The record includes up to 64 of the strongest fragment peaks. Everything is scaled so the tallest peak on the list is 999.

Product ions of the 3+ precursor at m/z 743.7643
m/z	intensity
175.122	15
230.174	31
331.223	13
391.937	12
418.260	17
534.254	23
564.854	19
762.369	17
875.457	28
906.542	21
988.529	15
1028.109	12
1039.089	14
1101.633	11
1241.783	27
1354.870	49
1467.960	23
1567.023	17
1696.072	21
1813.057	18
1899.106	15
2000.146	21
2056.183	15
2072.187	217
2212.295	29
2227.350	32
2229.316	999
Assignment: (+229.16)-TSPQQK(+229.16)LIIVEGC(+71.04)QR
Chance of being right: 0.90
Runners-up: nothing close
PTMs: a TMT 6/10/11-plex tag on the N-terminus, a TMT 6/10/11-plex tag on K6 and propionamide on C13
Formula: C91[13C]8H171N25[15N]2O28S
Theoretical neutral mass: 2228.2717 Da
Precursor mass error: -0.3 ppm
Intensity explained: 78%
Backbone bonds with an ion: 9 of 14
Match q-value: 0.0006
Observed mass: 2228.271 Da
Identified fragments:
175.122	15	y_1
230.174	31	tag ion
331.223	13	b_1
391.937	12	unknown
418.260	17	b_2
534.254	23	y_4
564.854	19	b_6^2+
762.369	17	y_6
875.457	28	y_7
906.542	21	y_13^2+
988.529	15	unknown
1028.109	12	b_14^2+
1039.089	14	unknown
1101.633	11	y_9
1241.783	27	b_7
1354.870	49	b_8
1467.960	23	b_9
1567.023	17	b_10
1696.072	21	b_11
1813.057	18	unknown
1899.106	15	y_14
2000.146	21	unknown
2056.183	15	unknown
2072.187	217	unknown
2212.295	29	unknown
2227.350	32	unknown
2229.316	999	precursor

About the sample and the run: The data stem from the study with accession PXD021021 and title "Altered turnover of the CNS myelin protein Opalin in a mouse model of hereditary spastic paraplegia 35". The sample was taken from Mus musculus. Sample conditions: material: brain myelin; mixed conditions: wild type and FA2H knockout at 6, 13 and 17 months. Enzyme used for proteolysis: trypsin. Spectra from LTQ Orbitrap Velos. Multiply charged fragments may be listed at their singly charged m/z, since the data were charge-deconvoluted.